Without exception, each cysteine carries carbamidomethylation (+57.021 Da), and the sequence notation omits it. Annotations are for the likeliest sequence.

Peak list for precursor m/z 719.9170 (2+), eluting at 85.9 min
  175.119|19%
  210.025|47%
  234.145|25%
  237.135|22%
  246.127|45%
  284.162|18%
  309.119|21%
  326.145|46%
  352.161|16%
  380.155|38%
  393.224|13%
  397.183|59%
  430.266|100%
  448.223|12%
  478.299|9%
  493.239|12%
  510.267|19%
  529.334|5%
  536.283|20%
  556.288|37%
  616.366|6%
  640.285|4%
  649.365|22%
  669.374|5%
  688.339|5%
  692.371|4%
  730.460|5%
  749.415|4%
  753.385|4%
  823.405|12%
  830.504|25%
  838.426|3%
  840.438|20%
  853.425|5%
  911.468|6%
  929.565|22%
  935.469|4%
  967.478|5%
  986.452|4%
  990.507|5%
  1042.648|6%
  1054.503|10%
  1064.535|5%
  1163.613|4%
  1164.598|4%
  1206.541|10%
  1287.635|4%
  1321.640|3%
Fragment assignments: y2 = 234.145, int(SVP) = 284.162, b3-NH3 = 309.119, b3 = 326.145, b4-NH3 = 380.155, b4 = 397.183, y4 = 430.266, b5-NH3 = 493.239, b5 = 510.267, y5 = 529.334, y6 = 616.366, b7-H2O = 692.371, y8 = 830.504, y9 = 929.565, y10 = 1042.648
Call: (+26)-QGNALVTLSVPVSK [fairly high]
Monoisotopic mass: 1437.8191 Da
Intensity explained: 51%
Bond coverage: 8 of 13
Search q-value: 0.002
Neutral mass: 1437.819 Da

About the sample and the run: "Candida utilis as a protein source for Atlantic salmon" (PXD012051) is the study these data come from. Species sampled: Salmo salar. Recorded for this sample: material: blood plasma. Proteins were proteolysed with trypsin. The instrument used was Q Exactive.